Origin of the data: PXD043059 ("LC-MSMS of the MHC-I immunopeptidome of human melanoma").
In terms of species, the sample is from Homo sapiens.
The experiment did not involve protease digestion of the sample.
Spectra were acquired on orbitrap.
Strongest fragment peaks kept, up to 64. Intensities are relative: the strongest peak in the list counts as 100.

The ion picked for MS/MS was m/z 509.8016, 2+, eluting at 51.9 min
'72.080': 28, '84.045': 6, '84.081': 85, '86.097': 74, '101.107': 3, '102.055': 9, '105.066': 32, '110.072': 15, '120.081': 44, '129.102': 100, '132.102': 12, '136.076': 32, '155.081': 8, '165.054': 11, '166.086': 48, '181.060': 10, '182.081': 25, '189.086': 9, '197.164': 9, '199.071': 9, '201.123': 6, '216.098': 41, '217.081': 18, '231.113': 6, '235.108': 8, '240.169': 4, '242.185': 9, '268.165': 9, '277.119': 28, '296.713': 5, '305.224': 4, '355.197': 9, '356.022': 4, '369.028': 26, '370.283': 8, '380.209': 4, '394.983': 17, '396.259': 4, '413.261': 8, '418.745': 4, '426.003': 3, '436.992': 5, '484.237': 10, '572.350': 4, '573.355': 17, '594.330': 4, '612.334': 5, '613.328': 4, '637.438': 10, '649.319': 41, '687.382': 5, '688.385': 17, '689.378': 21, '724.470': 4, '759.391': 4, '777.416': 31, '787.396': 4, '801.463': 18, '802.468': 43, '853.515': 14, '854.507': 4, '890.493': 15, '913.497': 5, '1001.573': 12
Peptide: KIKPGISEF
Probability: 0.99
Modified residues: none
Calculated monoisotopic mass: 1017.5859 Da
Error: +2.7 ppm
Explained intensity: 43%
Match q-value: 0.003
Protein: Ectonucleoside triphosphate diphosphohydrolase 4 (ENTPD4, Q9Y227)
Precursor neutral mass: 1017.589 Da
Residues whose order the peaks leave open: P4-I6
Peak assignments: Imm-E-H2O 84.045; Imm-K-NH3 84.081; Imm-L/I 86.097; a(1) 101.107; Imm-E 102.055; Imm-F 120.081; y(1) 166.086; b(2) 242.185; internal PGI 268.165; y(2)-H2O 277.119; internal PGIS 355.197; b(3) 370.283; y(7)-H2O++ 380.209; internal IKPG 396.259; b(8)-NH3++ 418.745; internal PGISE 484.237; b(6) 637.438; y(6) 649.319; b(7) 724.470; y(7) 777.416; b(8) 853.515; y(8) 890.493